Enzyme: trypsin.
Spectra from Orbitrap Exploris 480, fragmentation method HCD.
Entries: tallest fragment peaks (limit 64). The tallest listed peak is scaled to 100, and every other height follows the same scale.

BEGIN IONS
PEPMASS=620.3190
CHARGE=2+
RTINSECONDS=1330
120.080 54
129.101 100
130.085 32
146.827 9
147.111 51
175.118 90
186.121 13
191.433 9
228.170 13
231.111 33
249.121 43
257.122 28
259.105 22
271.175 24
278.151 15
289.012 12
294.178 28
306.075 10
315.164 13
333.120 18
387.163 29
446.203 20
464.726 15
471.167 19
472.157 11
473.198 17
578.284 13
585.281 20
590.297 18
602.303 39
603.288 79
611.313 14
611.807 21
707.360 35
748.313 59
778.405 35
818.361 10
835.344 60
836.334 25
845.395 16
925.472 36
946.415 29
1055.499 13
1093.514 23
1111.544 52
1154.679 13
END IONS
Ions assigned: 147.111: y_1 | 294.178: y_2 | 707.360: y_7 | 778.405: y_8 | 925.472: y_9 | 1111.544: y_11 | 186.121: b_2 | 315.164: b_3 | 590.297: b_6 | 845.395: b_9 | 1093.514: b_11 | 129.101: y_1-H2O | 130.085: y_1-NH3 | 464.726: b_10-H2O 2+ | 611.313: prec-H2O 2+ | 611.807: prec-NH3 2+ | 120.080: imm. F
Putative IDs:
#1 KGEFAGGPTTFK	90%
Formula: C57H86N14O17 | Matched intensity: 41% | Cleavages seen: 9 of 11 | Residues the ladder does not order: G7-T9